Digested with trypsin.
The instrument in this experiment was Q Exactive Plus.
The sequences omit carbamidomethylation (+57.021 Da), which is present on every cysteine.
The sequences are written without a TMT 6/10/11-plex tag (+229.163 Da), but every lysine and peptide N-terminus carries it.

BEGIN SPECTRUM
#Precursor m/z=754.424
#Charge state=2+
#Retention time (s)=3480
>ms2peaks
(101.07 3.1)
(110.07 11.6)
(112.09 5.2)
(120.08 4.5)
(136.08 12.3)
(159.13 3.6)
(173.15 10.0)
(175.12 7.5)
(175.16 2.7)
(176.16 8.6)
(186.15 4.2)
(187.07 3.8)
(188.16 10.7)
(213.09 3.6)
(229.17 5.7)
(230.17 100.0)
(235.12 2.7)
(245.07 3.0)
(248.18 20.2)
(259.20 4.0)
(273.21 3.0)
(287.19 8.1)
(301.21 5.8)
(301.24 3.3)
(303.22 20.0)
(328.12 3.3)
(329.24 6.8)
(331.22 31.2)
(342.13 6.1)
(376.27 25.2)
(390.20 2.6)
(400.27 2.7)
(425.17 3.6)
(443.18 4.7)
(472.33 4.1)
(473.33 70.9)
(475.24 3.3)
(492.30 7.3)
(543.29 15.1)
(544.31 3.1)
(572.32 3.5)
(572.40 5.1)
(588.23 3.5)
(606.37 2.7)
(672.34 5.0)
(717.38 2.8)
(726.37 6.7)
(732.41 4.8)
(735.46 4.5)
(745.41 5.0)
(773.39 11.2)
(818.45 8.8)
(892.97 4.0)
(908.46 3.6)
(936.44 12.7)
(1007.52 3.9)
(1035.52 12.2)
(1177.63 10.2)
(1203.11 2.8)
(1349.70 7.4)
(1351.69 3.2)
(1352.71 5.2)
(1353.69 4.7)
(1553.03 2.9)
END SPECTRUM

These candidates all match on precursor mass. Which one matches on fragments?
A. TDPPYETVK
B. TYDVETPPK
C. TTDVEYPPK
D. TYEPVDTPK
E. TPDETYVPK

TPDETYVPK, option E. Matches (b and y ions) = 4 for A, 5 for B, 5 for C, 5 for D and 11 for E.

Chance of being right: 0.99
Matched peaks:
  376.27 y1+ +K
  473.33 y2+ +P
  572.40 y3+ +V
  735.46 y4+ +Y
  1177.63 y8+
  331.22 b1+ +T
  543.29 b3+ +PD
  672.34 b4+ +E
  773.39 b5+ +T
  936.44 b6+ +Y
  1035.52 b7+ +V
  303.22 a1+
  400.27 a2+
  908.46 a6+
  1007.52 a7+
  745.41 parent-H2O++
  213.09 internal PD
  245.07 internal DE
  342.13 internal PDE
  443.18 internal PDET
  136.08 immonium Y
  230.17 tag ion